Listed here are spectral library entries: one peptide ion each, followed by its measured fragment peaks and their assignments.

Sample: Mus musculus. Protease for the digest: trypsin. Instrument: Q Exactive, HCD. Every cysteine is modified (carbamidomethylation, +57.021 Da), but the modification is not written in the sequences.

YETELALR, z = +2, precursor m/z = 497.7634
70.07	185	?
72.08	126	?
74.06	51	imm T
84.04	74	imm E-18
84.08	78	?
86.06	34	?
86.10	314	imm L/I
91.05	28	?
101.07	33	?
102.05	57	imm E
110.07	41	?
112.09	27	imm R-17
113.07	34	?
115.09	27	?
116.07	52	?
119.05	35	?
120.08	139	?
129.10	81	?
130.06	25	?
130.09	23	?
131.08	18	?
136.08	999	imm Y
143.08	23	?
143.12	21	?
147.04	67	?
147.11	34	?
157.13	36	LA-28 internal
158.09	39	y(1)-17
159.09	59	?
161.09	20	?
169.10	46	?
175.12	202	y(1)
183.15	25	?
185.09	26	?
185.13	32	LA internal
187.11	93	?
197.09	36	?
201.12	22	?
205.69	24	?
205.70	21	?
207.11	48	?
213.09	37	ET-18 internal
215.10	18	?
219.11	18	?
231.10	32	ET internal
233.16	25	?
237.12	29	?
241.08	19	?
247.11	51	?
259.09	32	?
265.12	121	a(2)
271.18	30	y(2)-17
288.20	37	y(2)
293.11	22	b(2)
342.21	31	y(3)-17
354.16	24	?
359.24	79	y(3)
394.16	45	b(3)
472.32	110	y(4)
601.36	109	y(5)
625.83	47	?
712.40	45	?
730.41	323	?
831.45	69	y(7)
Reliability: 99%